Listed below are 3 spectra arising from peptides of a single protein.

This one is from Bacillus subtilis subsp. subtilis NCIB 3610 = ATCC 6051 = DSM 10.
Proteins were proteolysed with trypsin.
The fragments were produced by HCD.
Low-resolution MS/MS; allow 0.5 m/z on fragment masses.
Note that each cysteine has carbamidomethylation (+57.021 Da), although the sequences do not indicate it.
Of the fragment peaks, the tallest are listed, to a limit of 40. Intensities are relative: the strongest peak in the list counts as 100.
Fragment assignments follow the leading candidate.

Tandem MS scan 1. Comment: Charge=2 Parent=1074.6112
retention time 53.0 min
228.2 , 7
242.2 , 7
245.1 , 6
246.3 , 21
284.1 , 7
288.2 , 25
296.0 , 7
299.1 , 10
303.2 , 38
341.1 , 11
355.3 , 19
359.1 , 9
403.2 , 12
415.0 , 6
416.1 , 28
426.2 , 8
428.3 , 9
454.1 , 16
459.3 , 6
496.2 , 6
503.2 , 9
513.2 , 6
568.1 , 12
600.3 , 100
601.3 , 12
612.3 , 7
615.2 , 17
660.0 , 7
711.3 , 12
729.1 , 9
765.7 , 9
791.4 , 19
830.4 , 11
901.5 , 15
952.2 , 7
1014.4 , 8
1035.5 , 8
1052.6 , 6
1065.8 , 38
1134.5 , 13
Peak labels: y2 246.3 | y3 303.2 | y4 416.1 | y5 503.2 | y6 600.3 | y7 729.1 | y8 830.4 | y9 901.5 | y10 1014.4 | b4 359.1 | b7 791.4 | b9 1035.5 | b10 1134.5 | b10++ 568.1 | b12++ 660.0 | y7-H2O 711.3 | b4-H2O 341.1 | p-H2O++ 1065.8 | y6 13C 601.3
Peptide candidates: {"GTSLYIRPFVIATEPSLGVK": 0.99}

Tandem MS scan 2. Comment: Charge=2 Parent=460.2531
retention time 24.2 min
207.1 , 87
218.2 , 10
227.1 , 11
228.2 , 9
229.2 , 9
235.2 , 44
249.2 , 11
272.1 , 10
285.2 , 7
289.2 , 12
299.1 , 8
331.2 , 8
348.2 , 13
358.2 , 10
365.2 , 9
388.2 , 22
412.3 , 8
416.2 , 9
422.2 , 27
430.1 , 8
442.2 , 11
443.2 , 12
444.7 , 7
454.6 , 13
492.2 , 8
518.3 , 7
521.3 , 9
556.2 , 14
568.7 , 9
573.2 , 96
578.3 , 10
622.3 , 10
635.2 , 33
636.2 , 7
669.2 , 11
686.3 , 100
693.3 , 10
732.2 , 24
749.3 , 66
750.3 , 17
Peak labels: y2 218.2 | y3 365.2 | y4 422.2 | y5 521.3 | y6 578.3 | y7 635.2 | y8 749.3 | b3 285.2 | y3-NH3 348.2 | y7 13C 636.2 | y8 13C 750.3
Peptide candidates: {"AVNGGVGFAK": 0.99}

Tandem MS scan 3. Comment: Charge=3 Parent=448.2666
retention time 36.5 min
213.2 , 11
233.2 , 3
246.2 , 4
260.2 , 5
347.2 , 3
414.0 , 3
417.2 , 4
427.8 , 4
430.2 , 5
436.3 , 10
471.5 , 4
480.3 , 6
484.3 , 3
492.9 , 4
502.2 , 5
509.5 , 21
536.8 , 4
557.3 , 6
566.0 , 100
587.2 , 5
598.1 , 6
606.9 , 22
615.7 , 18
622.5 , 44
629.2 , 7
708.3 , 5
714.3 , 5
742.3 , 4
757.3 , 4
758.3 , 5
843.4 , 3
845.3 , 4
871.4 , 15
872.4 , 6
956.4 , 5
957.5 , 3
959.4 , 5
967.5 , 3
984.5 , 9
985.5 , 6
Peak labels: y2 260.2 | y4 502.2 | y6 714.3 | y8++ 509.5 | y9++ 566.0 | y10++ 622.5 | b2 213.2
Peptide candidates: {"VLLFRPDQNIK": 0.99}

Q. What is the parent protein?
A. Branched-chain-amino-acid transaminase 1 (ilvE, O31461).

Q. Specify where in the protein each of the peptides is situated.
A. VLLFRPDQNIK (83-93), GTSLYIRPFVIATEPSLGVK (132-151), AVNGGVGFAK (188-197).

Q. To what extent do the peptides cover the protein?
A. The peptides cover 41 of the 356 residues, i.e. 12%.